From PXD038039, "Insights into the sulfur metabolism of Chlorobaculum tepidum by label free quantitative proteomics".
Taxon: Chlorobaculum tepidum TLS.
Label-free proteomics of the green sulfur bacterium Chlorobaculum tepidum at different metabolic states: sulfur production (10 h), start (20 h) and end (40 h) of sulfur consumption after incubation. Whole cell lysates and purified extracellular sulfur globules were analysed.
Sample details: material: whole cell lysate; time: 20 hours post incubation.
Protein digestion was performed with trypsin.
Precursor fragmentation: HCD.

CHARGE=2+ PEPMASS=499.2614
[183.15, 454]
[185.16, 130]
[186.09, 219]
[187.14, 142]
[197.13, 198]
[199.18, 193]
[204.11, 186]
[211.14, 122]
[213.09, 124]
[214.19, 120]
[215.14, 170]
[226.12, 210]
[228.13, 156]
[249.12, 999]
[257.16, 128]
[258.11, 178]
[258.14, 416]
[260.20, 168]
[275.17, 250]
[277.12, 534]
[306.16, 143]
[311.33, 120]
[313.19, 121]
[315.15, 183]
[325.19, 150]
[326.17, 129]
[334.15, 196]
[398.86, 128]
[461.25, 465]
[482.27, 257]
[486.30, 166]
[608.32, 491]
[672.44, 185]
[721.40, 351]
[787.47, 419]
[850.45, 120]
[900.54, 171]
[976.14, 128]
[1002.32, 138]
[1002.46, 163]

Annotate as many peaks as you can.
275.17 [y2], 461.25 [y3], 608.32 [y4], 721.40 [y5], 850.45 [y6], 277.12 [b2], 257.16 [y2-H2O], 258.14 [y2-NH3], 249.12 [a2]

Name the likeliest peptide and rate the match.
FEIFWQK, probability 99%

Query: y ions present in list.
y2, y3, y4, y5 and y6.